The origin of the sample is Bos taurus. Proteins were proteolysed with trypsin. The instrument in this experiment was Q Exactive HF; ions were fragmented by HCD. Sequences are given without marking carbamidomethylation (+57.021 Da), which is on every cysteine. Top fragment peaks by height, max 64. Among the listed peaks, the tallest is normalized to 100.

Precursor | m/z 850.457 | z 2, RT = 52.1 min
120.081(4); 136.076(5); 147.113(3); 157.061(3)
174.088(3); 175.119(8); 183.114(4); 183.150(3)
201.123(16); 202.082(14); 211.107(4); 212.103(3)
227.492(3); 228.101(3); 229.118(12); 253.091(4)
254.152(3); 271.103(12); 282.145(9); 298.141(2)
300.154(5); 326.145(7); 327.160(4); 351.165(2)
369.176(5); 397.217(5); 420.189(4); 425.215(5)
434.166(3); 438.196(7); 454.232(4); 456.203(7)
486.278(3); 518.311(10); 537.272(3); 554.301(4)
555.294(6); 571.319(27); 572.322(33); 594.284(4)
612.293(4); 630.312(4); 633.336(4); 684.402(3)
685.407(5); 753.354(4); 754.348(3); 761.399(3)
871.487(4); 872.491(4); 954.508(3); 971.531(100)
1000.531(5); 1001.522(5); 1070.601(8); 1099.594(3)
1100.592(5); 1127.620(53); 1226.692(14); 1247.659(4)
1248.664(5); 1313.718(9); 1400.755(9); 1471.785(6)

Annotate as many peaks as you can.
| m/z | ion |
|---|---|
| 971.531 | y8 |
| 1127.620 | y10 |
| 201.123 | a2 |
| 1226.692 | y11 |
| 229.118 | b2 |
| 518.311 | y4 |
| 282.145 | b3-H2O |
| 1313.718 | y12 |
| 1400.755 | y13 |
| 175.119 | y1 |
| 1070.601 | y9 |
| 456.203 | b5-H2O |
| 1471.785 | y14 |
| 300.154 | b3 |
| 369.176 | b4-H2O |
| 612.293 | b7-H2O |
| 454.232 | int. PLQD |
| 633.336 | y5 |
| 630.312 | b7 |
| 211.107 | b2-H2O |
| 761.399 | y6 |
| 954.508 | y8-NH3 |
| 486.278 | y8(2+) |
| 254.152 | int. GVP |

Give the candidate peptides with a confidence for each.
EVASSVGVPLQDLMVR, probability 0.99

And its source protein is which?
Aspartyl aminopeptidase (DNPEP, Q2HJH1), residues 389 to 404.

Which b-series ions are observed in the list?
b2, b3 and b7.

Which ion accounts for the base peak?
The peak at m/z 971.531 is assigned to y8, which represents the last 8 residues (PLQDLMVR), charge 1+.